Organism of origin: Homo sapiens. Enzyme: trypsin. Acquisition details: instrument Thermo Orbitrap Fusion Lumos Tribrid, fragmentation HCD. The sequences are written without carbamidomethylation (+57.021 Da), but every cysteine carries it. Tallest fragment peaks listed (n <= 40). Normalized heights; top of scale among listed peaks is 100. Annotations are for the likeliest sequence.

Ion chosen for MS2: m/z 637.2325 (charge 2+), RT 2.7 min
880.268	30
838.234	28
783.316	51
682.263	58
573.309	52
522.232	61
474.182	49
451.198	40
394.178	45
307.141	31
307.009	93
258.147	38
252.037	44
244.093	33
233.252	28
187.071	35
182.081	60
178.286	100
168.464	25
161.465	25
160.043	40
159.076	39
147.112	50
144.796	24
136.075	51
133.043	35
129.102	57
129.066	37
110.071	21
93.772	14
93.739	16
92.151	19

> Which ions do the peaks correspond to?
147.112 = y1; 307.141 = y2; 394.178 = y3; 451.198 = y4; 522.232 = y5; 682.263 = y6; 783.316 = y7; 129.066 = b2; 244.093 = b3; 129.102 = y1-H2O; 133.043 = immonium C(cam)

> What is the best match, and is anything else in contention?
AGDSCTCAGSCK (99%)